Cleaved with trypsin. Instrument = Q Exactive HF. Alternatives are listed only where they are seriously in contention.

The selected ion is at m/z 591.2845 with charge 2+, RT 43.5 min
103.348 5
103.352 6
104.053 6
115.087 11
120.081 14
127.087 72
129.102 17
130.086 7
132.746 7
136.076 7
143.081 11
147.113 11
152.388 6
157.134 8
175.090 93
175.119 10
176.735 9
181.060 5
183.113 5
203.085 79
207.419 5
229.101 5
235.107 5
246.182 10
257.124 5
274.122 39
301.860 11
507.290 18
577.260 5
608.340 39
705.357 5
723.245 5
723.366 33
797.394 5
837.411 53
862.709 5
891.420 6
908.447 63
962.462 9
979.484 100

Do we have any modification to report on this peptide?
No, none to report.

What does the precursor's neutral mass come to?
Using (m/z − 1.00728) × 2, the mass is 1180.554 Da.

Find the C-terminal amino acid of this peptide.
Lysine, i.e. K.

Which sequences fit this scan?
AMAANDTGGFVK
ID confidence: near certain, 99%

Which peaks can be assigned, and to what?
y1 = 147.113, y2 = 246.182, y5 = 507.290, y6 = 608.340, y7 = 723.366, y8 = 837.411, y9 = 908.447, y10 = 979.484, b2 = 203.085, b3 = 274.122, y1-H2O = 129.102, y1-NH3 = 130.086, y7-H2O = 705.357, y9-NH3 = 891.420, y10-NH3 = 962.462, a2 = 175.090, int AA-CO = 115.087, int AA = 143.081, int AAN = 257.124, M immonium = 104.053, F immonium = 120.081

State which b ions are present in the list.
b2 and b3.